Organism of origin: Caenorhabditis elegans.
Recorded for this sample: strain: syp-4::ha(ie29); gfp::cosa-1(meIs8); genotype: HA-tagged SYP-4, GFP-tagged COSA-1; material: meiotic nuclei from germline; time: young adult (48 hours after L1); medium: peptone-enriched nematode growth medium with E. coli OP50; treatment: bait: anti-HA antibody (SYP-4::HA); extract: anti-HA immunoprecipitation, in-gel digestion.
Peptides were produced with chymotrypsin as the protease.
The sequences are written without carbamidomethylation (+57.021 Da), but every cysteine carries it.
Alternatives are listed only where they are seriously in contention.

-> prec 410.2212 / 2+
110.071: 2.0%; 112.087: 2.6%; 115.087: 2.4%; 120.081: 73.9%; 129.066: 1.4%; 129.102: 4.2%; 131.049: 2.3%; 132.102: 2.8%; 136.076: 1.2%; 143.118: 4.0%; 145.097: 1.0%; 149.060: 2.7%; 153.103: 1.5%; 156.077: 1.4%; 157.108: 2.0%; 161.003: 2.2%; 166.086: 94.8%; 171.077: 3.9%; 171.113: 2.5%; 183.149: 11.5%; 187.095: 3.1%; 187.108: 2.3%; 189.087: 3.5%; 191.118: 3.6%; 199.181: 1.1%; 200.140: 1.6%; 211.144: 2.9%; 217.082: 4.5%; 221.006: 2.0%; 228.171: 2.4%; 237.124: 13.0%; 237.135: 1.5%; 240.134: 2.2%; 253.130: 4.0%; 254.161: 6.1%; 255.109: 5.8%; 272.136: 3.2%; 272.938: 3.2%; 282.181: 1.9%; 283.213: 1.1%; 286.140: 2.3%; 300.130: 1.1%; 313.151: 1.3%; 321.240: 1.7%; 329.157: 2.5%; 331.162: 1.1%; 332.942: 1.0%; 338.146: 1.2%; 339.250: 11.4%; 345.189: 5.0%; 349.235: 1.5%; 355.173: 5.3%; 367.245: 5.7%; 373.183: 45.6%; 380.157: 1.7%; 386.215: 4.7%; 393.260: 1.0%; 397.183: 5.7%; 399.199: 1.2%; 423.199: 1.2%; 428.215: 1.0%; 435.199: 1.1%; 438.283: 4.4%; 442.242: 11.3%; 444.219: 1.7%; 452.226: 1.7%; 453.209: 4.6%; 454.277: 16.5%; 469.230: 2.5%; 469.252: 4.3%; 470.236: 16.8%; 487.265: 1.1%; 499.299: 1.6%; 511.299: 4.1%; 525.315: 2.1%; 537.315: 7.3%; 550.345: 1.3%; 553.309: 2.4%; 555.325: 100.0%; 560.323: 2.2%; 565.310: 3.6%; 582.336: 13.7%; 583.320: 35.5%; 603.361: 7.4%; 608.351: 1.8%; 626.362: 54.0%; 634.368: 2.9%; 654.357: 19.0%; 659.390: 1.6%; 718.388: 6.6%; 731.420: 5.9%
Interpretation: TDRPIAF
Chance of being right: 0.99
Mods: none
Theoretical neutral mass: 818.4287 Da
Mass error: -1.0 ppm
Matched intensity: 74%
Cleavage: one end was not made by the enzyme
Labelled peaks: imm(R-NH3) = 112.087, imm(F) = 120.081, y1 = 166.086, PI-CO internal = 183.149, a2 = 189.087, PI internal = 211.144, b2 = 217.082, y2 = 237.124, RP internal = 254.161, DR internal = 272.136, PIA internal = 282.181, a3 = 345.189, b3-H2O = 355.173, RPI internal = 367.245, b3 = 373.183, RPIA internal = 438.283, a4 = 442.242, b4-H2O = 452.226, b4-NH3 = 453.209, b4 = 470.236, a5 = 555.325, b5-H2O = 565.310, b5 = 583.320, y5 = 603.361, a6 = 626.362, b6 = 654.357, y6 = 718.388